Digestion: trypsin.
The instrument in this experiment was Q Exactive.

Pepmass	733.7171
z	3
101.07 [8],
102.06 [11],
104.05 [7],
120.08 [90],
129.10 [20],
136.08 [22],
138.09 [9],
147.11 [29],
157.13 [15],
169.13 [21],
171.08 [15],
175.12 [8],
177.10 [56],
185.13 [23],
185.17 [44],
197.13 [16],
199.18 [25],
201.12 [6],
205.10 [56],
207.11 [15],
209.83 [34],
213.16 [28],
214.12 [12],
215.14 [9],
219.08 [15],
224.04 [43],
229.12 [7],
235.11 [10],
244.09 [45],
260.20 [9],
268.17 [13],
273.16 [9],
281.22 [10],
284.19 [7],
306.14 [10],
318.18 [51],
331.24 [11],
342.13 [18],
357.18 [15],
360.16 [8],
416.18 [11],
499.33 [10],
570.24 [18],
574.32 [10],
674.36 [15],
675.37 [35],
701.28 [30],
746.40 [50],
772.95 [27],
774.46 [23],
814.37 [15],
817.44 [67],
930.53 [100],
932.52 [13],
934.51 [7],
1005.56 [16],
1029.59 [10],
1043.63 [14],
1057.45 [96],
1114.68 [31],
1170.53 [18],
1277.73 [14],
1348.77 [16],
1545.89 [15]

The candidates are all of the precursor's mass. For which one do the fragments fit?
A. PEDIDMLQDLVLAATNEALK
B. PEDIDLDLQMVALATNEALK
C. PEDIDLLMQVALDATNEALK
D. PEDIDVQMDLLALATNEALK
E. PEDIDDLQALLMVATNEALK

Answer: A
Counting the matched b and y ions gives 15 for A, 11 for B, 8 for C, 10 for D and 8 for E.

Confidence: 90%
Ion assignments:
| m/z | ion |
|---|---|
| 147.11 | y1 |
| 260.20 | y2 |
| 331.24 | y3 |
| 574.32 | y5 |
| 675.37 | y6 |
| 746.40 | y7 |
| 817.44 | y8 |
| 930.53 | y9 |
| 1029.59 | y10 |
| 342.13 | b3 |
| 570.24 | b5 |
| 701.28 | b6 |
| 814.37 | b7 |
| 1057.45 | b9 |
| 1170.53 | b10 |
| 129.10 | y1-H2O |
| 357.18 | int. LQD |
| 360.16 | int. IDM |
| 416.18 | int. ATNE |
| 101.07 | Q immonium |
| 102.06 | E immonium |
| 104.05 | M immonium |